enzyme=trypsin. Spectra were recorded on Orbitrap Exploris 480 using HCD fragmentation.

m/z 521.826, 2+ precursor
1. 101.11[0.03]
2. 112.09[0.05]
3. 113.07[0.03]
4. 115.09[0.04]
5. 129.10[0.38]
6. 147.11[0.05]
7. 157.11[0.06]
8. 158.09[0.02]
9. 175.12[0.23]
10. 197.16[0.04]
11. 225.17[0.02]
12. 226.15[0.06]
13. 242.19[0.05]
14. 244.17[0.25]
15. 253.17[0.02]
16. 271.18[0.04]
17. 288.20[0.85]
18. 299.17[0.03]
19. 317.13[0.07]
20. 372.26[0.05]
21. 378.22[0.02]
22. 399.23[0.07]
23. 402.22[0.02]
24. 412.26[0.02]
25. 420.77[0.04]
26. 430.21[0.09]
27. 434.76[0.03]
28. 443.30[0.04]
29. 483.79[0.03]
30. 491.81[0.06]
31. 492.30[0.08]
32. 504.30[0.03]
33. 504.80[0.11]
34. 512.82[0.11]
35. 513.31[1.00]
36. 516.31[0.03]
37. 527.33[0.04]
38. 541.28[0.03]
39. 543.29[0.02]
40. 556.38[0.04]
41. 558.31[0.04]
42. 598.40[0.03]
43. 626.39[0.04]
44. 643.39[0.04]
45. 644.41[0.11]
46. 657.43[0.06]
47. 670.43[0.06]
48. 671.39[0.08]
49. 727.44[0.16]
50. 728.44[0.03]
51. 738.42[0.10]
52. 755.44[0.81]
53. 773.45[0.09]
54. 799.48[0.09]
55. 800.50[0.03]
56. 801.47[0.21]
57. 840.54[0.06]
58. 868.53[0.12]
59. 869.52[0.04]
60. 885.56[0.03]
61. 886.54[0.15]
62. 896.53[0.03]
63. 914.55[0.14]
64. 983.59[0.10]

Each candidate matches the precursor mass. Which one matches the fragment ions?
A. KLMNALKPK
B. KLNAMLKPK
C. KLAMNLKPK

Choose A, KLMNALKPK.

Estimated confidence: near certain
Fragment ions:
- 101.11: a1
- 129.10: y1-H2O
- 147.11: y1
- 226.15: y2-H2O
- 242.19: b2
- 244.17: y2
- 299.17: int NAL
- 317.13: int MNA
- 372.26: y3
- 430.21: int LMNA
- 512.82: p-H2O^2+
- 513.31: p-NH3^2+
- 541.28: b5-NH3
- 556.38: y5
- 558.31: b5
- 643.39: a6
- 670.43: y6
- 671.39: b6
- 799.48: b7
- 801.47: y7
- 896.53: b8
- 914.55: y8
Another precursor seems to contribute: RLEKVEIR/2 at m/z 521.82, with y1 175.12, y2 288.20, b3 399.23, y4 516.31, b4 527.33, y5 644.41, b6 755.44, y6 773.45, b7 868.53, y7 886.54